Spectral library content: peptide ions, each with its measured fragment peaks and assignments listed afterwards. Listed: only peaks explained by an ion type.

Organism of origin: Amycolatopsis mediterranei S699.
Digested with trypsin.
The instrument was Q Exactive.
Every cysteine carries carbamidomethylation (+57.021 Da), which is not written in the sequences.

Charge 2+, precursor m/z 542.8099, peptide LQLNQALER
84.045; 8 immonium E-H2O
86.097; 100 immonium L/I
87.056; 2 immonium N
101.071; 5 immonium Q
102.055; 2 immonium E
175.119; 20 y1
214.155; 7 a2
225.123; 19 b2-NH3
228.135; 2 int(LN)
242.150; 56 b2
243.109; 3 int(NQ)
287.134; 2 y2-NH3
304.160; 8 y2
355.233; 4 b3
356.193; 3 int(QLN)
357.184; 2 y6-NH3^2+
417.244; 9 y3
427.230; 2 int(LNQA)
477.262; 13 y8-H2O^2+
488.283; 17 y4
599.317; 3 y5-NH3
616.341; 13 y5
713.357; 4 y6-NH3
730.383; 39 y6
826.443; 5 y7-NH3
843.467; 89 y7
954.497; 11 y8-NH3
971.525; 5 y8
Probability correct: 0.99